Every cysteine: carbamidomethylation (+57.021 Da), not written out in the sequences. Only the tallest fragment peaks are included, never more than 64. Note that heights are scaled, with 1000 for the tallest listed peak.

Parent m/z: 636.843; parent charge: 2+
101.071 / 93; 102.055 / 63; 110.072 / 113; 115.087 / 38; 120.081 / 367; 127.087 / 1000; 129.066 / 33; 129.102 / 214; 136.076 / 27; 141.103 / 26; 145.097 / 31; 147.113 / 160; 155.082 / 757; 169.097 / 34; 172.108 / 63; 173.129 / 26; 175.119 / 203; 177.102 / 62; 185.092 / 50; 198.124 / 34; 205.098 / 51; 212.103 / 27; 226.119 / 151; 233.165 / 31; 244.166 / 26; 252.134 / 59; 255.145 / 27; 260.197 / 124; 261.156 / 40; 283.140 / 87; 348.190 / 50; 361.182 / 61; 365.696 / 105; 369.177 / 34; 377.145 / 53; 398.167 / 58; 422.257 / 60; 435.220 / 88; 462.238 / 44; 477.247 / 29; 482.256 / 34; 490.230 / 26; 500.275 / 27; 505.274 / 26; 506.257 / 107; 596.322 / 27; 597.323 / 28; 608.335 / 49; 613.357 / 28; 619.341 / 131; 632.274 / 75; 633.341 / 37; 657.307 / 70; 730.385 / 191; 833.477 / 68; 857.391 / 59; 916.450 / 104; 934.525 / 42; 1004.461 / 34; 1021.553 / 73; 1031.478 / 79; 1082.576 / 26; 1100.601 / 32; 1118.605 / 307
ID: GPPSTTILASSNK, 0.99
Elemental formula: C54H93N15O20
Bonds covered: 11 of 12
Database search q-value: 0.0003
From protein: Platelet-derived growth factor receptor-like protein (PDGFRL, A0A8C0P9X9)
Organism: Canis lupus
Peak assignments: 127.087 is a2 | 155.082 is b2 | 1118.605 is y11 | 129.102 is y1-H2O | 147.113 is y1 | 619.341 is y6 | 506.257 is y5 | 435.220 is y4 | 1021.553 is y10 | 833.477 is y8 | 252.134 is b3 | 348.190 is y3 | 185.092 is PS internal | 608.335 is y12^2+ | 934.525 is y9 | 261.156 is y2 | 1100.601 is y11-H2O | 613.357 is PSTTIL internal | 597.323 is PPSTTI internal | 500.275 is PSTTI internal

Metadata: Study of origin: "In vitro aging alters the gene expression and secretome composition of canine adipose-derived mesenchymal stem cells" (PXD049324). Sample: Canis lupus familiaris. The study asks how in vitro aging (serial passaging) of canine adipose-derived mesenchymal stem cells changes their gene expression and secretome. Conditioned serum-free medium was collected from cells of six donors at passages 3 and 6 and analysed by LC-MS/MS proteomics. The sample: strain: adipose-derived mesenchymal stem cells; material: secretome (conditioned culture medium); health: healthy donor; medium: serum-free DMEM low glucose, 48 h; extract: TCA/deoxycholate protein precipitation, trypsin digest. Proteins were subjected to digestion with trypsin. Instrument of acquisition: Q Exactive Plus.